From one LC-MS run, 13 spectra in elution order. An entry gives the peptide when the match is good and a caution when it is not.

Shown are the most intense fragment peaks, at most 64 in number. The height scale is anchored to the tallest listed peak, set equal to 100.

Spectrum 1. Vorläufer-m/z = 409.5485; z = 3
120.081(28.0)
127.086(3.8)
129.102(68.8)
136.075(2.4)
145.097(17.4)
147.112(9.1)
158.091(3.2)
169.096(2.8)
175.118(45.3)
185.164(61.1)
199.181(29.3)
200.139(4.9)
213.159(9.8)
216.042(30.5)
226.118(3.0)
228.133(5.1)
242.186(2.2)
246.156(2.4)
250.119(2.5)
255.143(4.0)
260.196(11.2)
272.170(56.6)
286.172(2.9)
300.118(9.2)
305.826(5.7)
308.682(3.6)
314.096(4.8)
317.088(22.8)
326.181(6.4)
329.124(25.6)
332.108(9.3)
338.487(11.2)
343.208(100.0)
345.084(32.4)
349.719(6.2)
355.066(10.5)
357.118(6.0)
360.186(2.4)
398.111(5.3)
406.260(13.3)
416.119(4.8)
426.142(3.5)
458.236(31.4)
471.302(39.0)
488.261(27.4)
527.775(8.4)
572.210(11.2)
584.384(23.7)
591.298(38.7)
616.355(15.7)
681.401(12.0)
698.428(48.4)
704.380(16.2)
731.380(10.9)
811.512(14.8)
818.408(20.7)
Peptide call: ATY[Phospho]INLKPAR (highly likely, 95%)
Source protein: CUE domain-containing protein 2 (CUEDC2, Q9H467)
Organism: Homo sapiens
Stretches of unproven order: A1-T2
Ion assignments: 136.075 = immonium Y; 145.097 = a2; 158.091 = y1-NH3; 175.118 = y1; 216.042 = immonium Y(ph); 246.156 = y2; 326.181 = y3-NH3; 343.208 = y3; 349.719 = y6^2+; 398.111 = b3-H2O; 406.260 = y7^2+; 416.119 = b3; 471.302 = y4; 527.775 = y8^2+; 572.210 = int(TY[Phospho]IN); 584.384 = y5; 681.401 = y6-NH3; 698.428 = y6; 811.512 = y7

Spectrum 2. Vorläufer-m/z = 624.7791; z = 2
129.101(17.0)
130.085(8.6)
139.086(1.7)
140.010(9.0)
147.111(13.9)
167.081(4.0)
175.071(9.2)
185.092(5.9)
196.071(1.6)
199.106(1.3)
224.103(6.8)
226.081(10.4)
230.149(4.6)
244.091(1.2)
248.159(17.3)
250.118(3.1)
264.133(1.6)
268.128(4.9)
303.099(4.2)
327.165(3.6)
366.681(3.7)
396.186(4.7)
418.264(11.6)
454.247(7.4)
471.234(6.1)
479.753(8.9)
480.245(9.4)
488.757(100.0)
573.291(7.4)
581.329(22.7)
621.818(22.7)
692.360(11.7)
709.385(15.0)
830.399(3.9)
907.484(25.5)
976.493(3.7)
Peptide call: SSS[Phospho]PTQYGLTK (almost certain, 99%)
Source protein: Mitogen-activated protein kinase kinase kinase 20 (MAP3K20, Q9NYL2)
Organism: Homo sapiens
Stretches of unproven order: P4-T5, G8-L9
Ion assignments: 129.101 = y1-H2O; 130.085 = y1-NH3; 147.111 = y1; 175.071 = b2; 199.106 = int(PT); 230.149 = y2-H2O; 244.091 = b3-H3PO4; 248.159 = y2; 327.165 = int(PTQ); 418.264 = y4; 454.247 = y8^2+; 488.757 = y9-H3PO4^2+; 581.329 = y5; 692.360 = y6-NH3; 709.385 = y6; 907.484 = y8

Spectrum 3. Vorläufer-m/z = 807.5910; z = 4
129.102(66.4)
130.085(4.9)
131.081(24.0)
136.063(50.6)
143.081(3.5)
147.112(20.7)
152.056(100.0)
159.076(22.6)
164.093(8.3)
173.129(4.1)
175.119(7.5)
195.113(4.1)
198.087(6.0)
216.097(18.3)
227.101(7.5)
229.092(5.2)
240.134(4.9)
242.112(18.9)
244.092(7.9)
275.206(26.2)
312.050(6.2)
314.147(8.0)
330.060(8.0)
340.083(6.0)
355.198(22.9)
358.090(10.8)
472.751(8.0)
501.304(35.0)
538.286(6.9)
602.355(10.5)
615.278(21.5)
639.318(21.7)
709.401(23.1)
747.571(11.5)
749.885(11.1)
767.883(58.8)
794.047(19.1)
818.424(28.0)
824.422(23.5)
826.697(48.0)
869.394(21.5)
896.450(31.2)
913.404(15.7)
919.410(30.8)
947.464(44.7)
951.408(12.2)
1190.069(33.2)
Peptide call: ASTNNES[Phospho]S[Phospho]NHSFGSLGSLSDKESETPEKK (less likely, 25%); ASTNNES[Phospho]SNHS[Phospho]FGSLGSLSDKESETPEKK (less likely, 20%); ASTNNESS[Phospho]NHS[Phospho]FGSLGSLSDKESETPEKK (less likely, 15%); AST[Phospho]NNES[Phospho]SNHSFGSLGSLSDKESETPEKK (less likely, 10%); another sequence or form (less likely, 30%)
Positional isomers that this scan does not fully resolve.
Ion assignments under the best match: 129.102 = y1-H2O; 130.085 = y1-NH3; 131.081 = a2; 147.112 = y1; 159.076 = b2; 242.112 = b3-H2O; 275.206 = y2; 355.198 = int(PEK); 501.304 = y4; 538.286 = y9^2+; 602.355 = y5; 639.318 = y11^2+; 767.883 = y14^2+; 818.424 = y7; 824.422 = y15^2+; 896.450 = y17^2+; 947.464 = y8

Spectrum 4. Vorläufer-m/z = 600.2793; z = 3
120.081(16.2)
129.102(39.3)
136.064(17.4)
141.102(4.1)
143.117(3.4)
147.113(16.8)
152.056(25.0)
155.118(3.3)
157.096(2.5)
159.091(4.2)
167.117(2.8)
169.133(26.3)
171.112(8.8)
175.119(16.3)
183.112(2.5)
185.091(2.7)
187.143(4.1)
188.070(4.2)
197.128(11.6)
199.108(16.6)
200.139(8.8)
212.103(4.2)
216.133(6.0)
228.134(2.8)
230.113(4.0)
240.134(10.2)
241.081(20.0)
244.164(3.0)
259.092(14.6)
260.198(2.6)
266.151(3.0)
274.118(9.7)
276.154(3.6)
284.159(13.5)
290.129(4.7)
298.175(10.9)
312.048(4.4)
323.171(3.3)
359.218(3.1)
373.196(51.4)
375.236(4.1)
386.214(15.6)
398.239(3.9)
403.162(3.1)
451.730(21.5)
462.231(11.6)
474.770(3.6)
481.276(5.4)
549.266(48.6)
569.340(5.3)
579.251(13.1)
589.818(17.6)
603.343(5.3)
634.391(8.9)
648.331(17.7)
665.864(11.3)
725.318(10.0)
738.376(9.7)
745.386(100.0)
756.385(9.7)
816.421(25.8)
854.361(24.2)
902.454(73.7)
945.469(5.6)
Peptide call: KSS[Phospho]LTQEEAPVSWEK (highly likely, 85%); KSSLT[Phospho]QEEAPVSWEK (less likely, 10%)
Positional isomers that this scan does not fully resolve.
Source protein: Putative Polycomb group protein ASXL2 (ASXL2, Q76L83)
Organism: Homo sapiens
Stretches of unproven order: K1-S2, S3-Q6
Ion assignments under the best match: 129.102 = y1-H2O; 147.113 = y1; 159.091 = immonium W; 169.133 = int(PV-CO); 197.128 = int(PV); 199.108 = b2-NH3; 212.103 = int(TQ-H2O); 216.133 = b2; 230.113 = int(TQ); 241.081 = int(EE-H2O); 259.092 = int(EE); 266.151 = int(PVS-H2O); 274.118 = int(SW); 276.154 = y2; 284.159 = int(PVS); 290.129 = b5-H2O^2+; 373.196 = y6^2+; 398.239 = b4-H3PO4; 403.162 = int(SWE); 462.231 = y3; 549.266 = y4; 579.251 = b5-H2O; 648.331 = y5; 725.318 = b6; 745.386 = y6; 756.385 = b7-H3PO4; 816.421 = y7; 854.361 = b7; 945.469 = y8

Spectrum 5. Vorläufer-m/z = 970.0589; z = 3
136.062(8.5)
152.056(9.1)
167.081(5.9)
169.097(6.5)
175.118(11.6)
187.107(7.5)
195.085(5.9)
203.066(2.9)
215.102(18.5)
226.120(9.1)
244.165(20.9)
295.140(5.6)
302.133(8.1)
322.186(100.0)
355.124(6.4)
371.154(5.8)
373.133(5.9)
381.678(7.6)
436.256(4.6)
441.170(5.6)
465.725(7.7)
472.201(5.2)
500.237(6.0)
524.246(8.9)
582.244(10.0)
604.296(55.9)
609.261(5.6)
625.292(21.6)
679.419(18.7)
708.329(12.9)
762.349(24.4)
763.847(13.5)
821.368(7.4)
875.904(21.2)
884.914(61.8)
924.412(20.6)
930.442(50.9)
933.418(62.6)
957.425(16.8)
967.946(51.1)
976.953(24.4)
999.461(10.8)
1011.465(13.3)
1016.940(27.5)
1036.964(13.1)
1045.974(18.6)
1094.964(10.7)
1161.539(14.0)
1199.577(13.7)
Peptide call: VDSSTNSS[Phospho]PSPQQSESLS[Phospho]PAHTSDFR (about even, 45%); VDSSTNSSPS[Phospho]PQQSESLS[Phospho]PAHTSDFR (less likely, 35%); VDSSTNS[Phospho]SPSPQQSESLS[Phospho]PAHTSDFR (less likely, 10%)
Positional isomers that this scan does not fully resolve.
Source protein: B-cell CLL/lymphoma 7 protein family member B (BCL7B, Q9BQE9)
Organism: Homo sapiens
Ion assignments under the best match: 169.097 = int(PA); 175.118 = y1; 187.107 = a2; 203.066 = int(DS); 215.102 = b2; 226.120 = int(PQ); 302.133 = b3; 322.186 = y2; 371.154 = b4-H2O; 381.678 = y6^2+; 441.170 = int(HTSD); 465.725 = y8^2+; 472.201 = b5-H2O; 500.237 = y9-H3PO4^2+; 524.246 = y4; 609.261 = int(PAHTSD); 625.292 = y5; 708.329 = y13-H3PO4^2+; 762.349 = y6; 884.914 = y16-H3PO4^2+; 930.442 = y8; 976.953 = y18-H3PO4^2+; 999.461 = y9-H3PO4; 1016.940 = y18-H2O^2+; 1199.577 = y11-H3PO4

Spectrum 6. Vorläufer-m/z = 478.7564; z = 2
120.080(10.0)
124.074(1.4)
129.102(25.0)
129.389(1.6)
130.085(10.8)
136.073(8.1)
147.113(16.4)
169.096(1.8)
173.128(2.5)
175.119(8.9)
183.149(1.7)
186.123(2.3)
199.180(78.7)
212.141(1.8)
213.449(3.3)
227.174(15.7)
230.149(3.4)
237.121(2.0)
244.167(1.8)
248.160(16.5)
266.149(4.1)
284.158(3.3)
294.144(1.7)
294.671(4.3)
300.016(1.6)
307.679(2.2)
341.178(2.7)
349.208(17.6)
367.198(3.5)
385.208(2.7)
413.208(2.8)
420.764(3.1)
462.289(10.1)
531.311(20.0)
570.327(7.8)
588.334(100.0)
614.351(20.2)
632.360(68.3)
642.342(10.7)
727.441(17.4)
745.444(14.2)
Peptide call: LLTS[Phospho]ITTK (highly likely, 90%); LLT[Phospho]SITTK (less likely, 5%)
Positional isomers that this scan does not fully resolve.
Source protein: Anillin (ANLN, Q9NQW6)
Organism: Homo sapiens
Stretches of unproven order: T3-S4
Ion assignments under the best match: 129.102 = y1-H2O; 130.085 = y1-NH3; 147.113 = y1; 199.180 = a2; 227.174 = b2; 230.149 = y2-H2O; 248.160 = y2; 349.208 = y3; 413.208 = y7-H2O^2+; 462.289 = y4; 531.311 = y5-H3PO4; 632.360 = y6-H3PO4; 745.444 = y7-H3PO4

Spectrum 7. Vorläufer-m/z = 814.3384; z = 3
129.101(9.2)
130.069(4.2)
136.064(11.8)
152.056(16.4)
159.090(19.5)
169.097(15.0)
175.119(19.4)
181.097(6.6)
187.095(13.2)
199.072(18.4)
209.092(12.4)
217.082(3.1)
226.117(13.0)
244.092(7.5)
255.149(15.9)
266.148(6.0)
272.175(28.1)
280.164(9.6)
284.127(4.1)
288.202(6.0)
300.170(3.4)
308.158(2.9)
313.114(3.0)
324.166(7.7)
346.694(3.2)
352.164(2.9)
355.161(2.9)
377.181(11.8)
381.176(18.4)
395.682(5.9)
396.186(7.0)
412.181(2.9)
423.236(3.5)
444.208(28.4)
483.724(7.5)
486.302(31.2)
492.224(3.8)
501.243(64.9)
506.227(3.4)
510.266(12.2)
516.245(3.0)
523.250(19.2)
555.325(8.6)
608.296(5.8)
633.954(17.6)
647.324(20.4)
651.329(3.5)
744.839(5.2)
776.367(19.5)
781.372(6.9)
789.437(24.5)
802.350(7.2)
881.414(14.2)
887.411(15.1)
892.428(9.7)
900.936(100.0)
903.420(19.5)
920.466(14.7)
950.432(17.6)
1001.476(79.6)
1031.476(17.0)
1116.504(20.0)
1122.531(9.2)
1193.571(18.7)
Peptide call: WIS[Phospho]ENQDSADVDPQEHSFTR (almost certain, 98%)
Source protein: Probable E3 ubiquitin-protein ligase HERC1 (HERC1, Q15751)
Organism: Homo sapiens
Stretches of unproven order: W1-I2, S3-Q6, S8-D10, P13-Q14, F18-T19
Ion assignments: 159.090 = immonium W; 175.119 = y1; 272.175 = a2; 300.170 = b2; 324.166 = y5^2+; 355.161 = int(PQE); 423.236 = y3; 501.243 = y8^2+; 510.266 = y4; 608.296 = y10^2+; 647.324 = y5; 744.839 = y13^2+; 776.367 = y6; 802.350 = y14^2+; 1001.476 = y8; 1116.504 = y9

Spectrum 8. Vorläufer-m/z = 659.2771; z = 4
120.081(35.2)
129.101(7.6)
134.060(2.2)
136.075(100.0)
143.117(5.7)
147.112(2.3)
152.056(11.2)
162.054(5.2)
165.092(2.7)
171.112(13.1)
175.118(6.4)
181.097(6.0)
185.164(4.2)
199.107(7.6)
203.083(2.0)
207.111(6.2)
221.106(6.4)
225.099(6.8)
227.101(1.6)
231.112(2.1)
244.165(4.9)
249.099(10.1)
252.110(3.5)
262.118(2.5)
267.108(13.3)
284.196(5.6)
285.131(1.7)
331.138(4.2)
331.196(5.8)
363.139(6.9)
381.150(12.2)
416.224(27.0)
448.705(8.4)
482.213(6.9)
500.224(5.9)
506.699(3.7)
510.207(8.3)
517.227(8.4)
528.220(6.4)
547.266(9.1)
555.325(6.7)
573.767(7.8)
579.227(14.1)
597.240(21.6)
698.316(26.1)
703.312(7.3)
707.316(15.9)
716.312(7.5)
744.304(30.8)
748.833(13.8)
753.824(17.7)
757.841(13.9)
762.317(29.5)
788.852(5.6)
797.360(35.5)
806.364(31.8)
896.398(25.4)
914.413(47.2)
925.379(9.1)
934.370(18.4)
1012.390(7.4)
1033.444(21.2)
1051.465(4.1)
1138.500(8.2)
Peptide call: EHNFSFYPTFQSHPNSS[Phospho]MPGSR (about even, 60%); EHNFSFYPTFQSHPNS[Phospho]SMPGSR (about even, 40%)
Positional isomers that this scan does not fully resolve.
Source protein: Receptor-type tyrosine-protein kinase FLT3 (FLT3, P36888)
Organism: Homo sapiens
Ion assignments under the best match: 120.081 = immonium F; 134.060 = b2^2+; 136.075 = immonium Y; 171.112 = int(PT-CO); 175.118 = y1; 181.097 = int(PT-H2O); 199.107 = int(PT); 225.099 = int(SH); 249.099 = b2-H2O; 252.110 = int(HN); 262.118 = int(NF); 267.108 = b2; 363.139 = b3-H2O; 381.150 = b3; 416.224 = y4; 500.224 = a4; 506.699 = y9^2+; 510.207 = b4-H2O; 528.220 = b4; 547.266 = y5; 597.240 = b5-H2O; 703.312 = y7-H3PO4; 707.316 = y13-H3PO4^2+; 744.304 = b6-H2O; 757.841 = y14-H3PO4^2+; 762.317 = b6; 806.364 = y15-H3PO4^2+; 914.413 = y9-H3PO4; 925.379 = b7; 1012.390 = y9; 1051.465 = y10-H3PO4; 1138.500 = y11-H3PO4

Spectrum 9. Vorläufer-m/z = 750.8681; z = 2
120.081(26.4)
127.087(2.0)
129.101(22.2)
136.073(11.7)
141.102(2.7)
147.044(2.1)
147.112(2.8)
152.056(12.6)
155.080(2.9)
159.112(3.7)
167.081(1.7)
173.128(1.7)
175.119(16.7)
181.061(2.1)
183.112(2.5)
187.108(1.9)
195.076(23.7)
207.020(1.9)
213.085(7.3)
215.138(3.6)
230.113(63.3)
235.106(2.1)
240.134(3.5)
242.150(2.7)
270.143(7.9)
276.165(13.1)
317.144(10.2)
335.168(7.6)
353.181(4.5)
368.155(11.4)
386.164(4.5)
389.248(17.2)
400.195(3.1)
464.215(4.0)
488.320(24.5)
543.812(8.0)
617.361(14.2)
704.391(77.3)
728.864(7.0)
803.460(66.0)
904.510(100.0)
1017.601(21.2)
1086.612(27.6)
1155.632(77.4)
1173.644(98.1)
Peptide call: TQSS[Phospho]LTVSEVLTR (almost certain, 99%)
Source protein: Leucine zipper protein 1 (LUZP1, Q86V48)
Organism: Homo sapiens
Stretches of unproven order: T1-Q2
Ion assignments: 159.112 = int(VS-CO); 175.119 = y1; 187.108 = int(VS); 213.085 = b2-NH3; 215.138 = int(LT); 230.113 = b2; 276.165 = y2; 317.144 = b3; 386.164 = b4-H3PO4; 389.248 = y3; 488.320 = y4; 543.812 = y10-H3PO4^2+; 617.361 = y5; 704.391 = y6; 803.460 = y7; 904.510 = y8; 1017.601 = y9; 1086.612 = y10-H3PO4; 1173.644 = y11-H3PO4

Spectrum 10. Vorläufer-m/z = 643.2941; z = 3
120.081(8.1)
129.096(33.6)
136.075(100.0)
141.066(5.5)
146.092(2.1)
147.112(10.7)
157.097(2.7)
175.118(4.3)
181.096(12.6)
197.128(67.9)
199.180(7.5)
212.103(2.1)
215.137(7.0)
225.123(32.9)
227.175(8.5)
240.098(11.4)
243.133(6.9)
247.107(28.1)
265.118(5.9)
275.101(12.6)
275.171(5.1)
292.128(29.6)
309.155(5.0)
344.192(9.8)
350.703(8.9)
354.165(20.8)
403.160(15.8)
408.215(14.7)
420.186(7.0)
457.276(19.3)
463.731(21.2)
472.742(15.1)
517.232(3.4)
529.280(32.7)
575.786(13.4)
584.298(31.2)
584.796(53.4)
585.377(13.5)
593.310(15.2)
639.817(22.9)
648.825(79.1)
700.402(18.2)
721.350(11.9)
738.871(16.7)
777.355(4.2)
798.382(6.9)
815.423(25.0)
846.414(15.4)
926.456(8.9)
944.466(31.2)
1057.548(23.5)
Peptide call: [Gln->pyro-Glu]-QLEYQQLEDDKLS[Phospho]QK (almost certain, 99%)
Source protein: Band 4.1-like protein 3 (EPB41L3, Q9Y2J2)
Organism: Homo sapiens
Stretches of unproven order: Q1-L2, Q5-S13
Ion assignments: 136.075 = immonium Y; 147.112 = y1; 197.128 = a2; 215.137 = int(LE-CO); 225.123 = b2; 243.133 = int(LE); 275.171 = y2; 292.128 = int(YQ); 344.192 = y3-H3PO4; 350.703 = y6-H3PO4^2+; 354.165 = b3; 408.215 = y7-H3PO4^2+; 420.186 = int(YQQ); 457.276 = y4-H3PO4; 472.742 = y8-H3PO4^2+; 517.232 = b4; 529.280 = y9-H3PO4^2+; 593.310 = y10-H3PO4^2+; 700.402 = y6-H3PO4; 738.871 = y12-H3PO4^2+; 815.423 = y7-H3PO4; 944.466 = y8-H3PO4; 1057.548 = y9-H3PO4

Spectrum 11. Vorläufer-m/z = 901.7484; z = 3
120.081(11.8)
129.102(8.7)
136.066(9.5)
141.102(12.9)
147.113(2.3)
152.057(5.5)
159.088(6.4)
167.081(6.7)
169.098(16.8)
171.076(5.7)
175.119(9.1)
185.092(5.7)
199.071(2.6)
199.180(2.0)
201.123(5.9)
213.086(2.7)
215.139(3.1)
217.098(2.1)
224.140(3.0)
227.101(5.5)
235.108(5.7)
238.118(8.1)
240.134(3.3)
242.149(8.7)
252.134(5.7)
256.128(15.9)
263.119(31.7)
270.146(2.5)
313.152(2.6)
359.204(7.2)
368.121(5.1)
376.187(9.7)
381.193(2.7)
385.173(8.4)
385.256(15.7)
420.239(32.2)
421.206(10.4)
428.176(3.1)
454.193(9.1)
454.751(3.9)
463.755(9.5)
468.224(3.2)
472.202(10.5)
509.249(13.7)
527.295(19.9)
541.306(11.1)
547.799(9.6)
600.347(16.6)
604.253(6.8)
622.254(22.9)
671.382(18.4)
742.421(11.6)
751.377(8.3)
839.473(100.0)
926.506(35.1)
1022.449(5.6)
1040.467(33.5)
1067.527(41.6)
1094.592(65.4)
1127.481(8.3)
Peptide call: S[Phospho]TVDSPPWQLESSDPASPAASQPLR (about even, 55%); ST[Phospho]VDSPPWQLESSDPASPAASQPLR (less likely, 35%); STVDS[Phospho]PPWQLESSDPASPAASQPLR (less likely, 5%)
Positional isomers that this scan does not fully resolve.
Source protein: Protein Daple (CCDC88C, Q9P219)
Organism: Homo sapiens
Ion assignments under the best match: 141.102 = int(PA-CO); 167.081 = int(SP-H2O); 169.098 = int(PA); 171.076 = b2-H3PO4; 175.119 = y1; 185.092 = int(SP); 201.123 = int(TV); 213.086 = int(DP); 238.118 = int(PAS-H2O); 240.134 = int(PAA); 242.149 = int(QL); 256.128 = int(PAS); 270.146 = b3-H3PO4; 313.152 = int(SQP); 368.121 = b3; 381.193 = int(PPW); 385.173 = b4-H3PO4; 385.256 = y3; 420.239 = y8^2+; 454.751 = y9-H2O^2+; 463.755 = y9^2+; 468.224 = int(SPPW); 472.202 = b5-H3PO4; 509.249 = int(PPWQ); 547.799 = y11^2+; 600.347 = y5; 671.382 = y6; 742.421 = y7; 751.377 = int(PPWQLE); 839.473 = y8; 926.506 = y9; 1067.527 = y20^2+; 1094.592 = y11

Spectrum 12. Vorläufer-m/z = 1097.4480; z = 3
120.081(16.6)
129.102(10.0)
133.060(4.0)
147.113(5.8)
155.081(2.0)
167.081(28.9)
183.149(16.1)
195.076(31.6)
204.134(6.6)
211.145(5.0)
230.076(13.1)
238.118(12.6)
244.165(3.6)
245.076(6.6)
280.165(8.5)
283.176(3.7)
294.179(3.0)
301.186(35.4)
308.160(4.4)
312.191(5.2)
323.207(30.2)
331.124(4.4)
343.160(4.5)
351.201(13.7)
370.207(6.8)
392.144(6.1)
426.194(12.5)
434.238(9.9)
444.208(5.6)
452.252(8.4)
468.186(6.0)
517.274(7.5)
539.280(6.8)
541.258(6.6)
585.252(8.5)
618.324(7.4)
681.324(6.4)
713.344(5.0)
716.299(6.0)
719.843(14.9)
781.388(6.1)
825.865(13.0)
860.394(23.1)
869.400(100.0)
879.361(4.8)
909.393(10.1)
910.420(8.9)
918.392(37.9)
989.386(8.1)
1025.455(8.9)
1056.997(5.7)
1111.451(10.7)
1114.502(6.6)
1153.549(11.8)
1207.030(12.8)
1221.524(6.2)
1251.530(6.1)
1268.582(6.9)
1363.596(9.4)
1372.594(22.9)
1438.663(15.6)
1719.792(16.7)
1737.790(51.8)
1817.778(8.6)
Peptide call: AS[Phospho]PITNDGEDEFVPSDGLDKDEYTFS[Phospho]PGK (almost certain, 99%)
Source protein: DNA topoisomerase 2-beta (TOP2B, Q02880)
Organism: Homo sapiens
Stretches of unproven order: A1-V13, P14-D19, K20-E22, T24-F25
Ion assignments: 120.081 = immonium F; 129.102 = y1-H2O; 147.113 = y1; 155.081 = int(PG); 183.149 = int(PI-CO); 204.134 = y2; 211.145 = int(PI); 230.076 = int(ND); 238.118 = b3-H3PO4; 245.076 = int(ED); 283.176 = y3-H2O; 294.179 = int(PIT-H2O); 301.186 = y3; 312.191 = int(PIT); 331.124 = int(TND); 351.201 = b4-H3PO4; 370.207 = y4-H3PO4; 392.144 = int(DEF); 444.208 = int(ITND); 452.252 = b5-H3PO4; 468.186 = y4; 517.274 = y5-H3PO4; 541.258 = int(PITND); 585.252 = int(PSDGLD); 618.324 = y6-H3PO4; 681.324 = b7-H3PO4; 716.299 = y6; 719.843 = y13-H3PO4^2+; 781.388 = y7-H3PO4; 869.400 = y16-H3PO4^2+; 879.361 = y7; 909.393 = y16-H2O^2+; 910.420 = y8-H3PO4; 918.392 = y16^2+; 1025.455 = y9-H3PO4; 1056.997 = y19-H3PO4^2+; 1111.451 = b11-H3PO4; 1114.502 = y20-H3PO4^2+; 1153.549 = y10-H3PO4; 1251.530 = y10; 1268.582 = y11-H3PO4; 1372.594 = y25-H3PO4^2+; 1737.790 = y16-H3PO4; 1817.778 = y16-H2O

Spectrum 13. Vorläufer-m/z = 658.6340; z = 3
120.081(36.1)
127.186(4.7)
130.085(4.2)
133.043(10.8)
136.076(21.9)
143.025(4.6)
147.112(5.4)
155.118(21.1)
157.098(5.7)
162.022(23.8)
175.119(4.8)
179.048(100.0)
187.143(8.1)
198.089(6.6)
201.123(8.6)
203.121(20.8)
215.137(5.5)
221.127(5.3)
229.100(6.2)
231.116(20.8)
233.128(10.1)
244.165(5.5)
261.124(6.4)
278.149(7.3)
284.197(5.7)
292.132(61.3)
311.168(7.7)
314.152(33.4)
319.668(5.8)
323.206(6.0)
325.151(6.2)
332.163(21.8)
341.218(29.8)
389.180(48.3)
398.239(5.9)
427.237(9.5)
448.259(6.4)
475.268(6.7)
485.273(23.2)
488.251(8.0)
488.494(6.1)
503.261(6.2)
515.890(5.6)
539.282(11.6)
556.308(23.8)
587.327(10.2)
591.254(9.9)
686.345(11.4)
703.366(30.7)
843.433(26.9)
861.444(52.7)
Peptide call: S[Phospho]QLDLFDDVGTFASGPPK (almost certain, 99%)
Source protein: ADP-ribosylation factor GTPase-activating protein 2 (ARFGAP2, Q8N6H7)
Organism: Homo sapiens
Stretches of unproven order: S1-V9, G10-F12
Ion assignments: 120.081 = immonium F; 130.085 = y1-NH3; 147.112 = y1; 198.089 = b2-H3PO4; 244.165 = y2; 311.168 = b3-H3PO4; 323.206 = y3-H2O; 341.218 = y3; 398.239 = y4; 485.273 = y5; 539.282 = b5-H3PO4; 556.308 = y6; 686.345 = b6-H3PO4; 843.433 = y9-H2O; 861.444 = y9

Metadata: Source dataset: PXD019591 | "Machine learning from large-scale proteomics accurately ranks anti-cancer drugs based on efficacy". The sample is from Homo sapiens. The sample: material: cancer cell line. The sample was digested using trypsin. Measurements were performed with Q Exactive Plus as the instrument.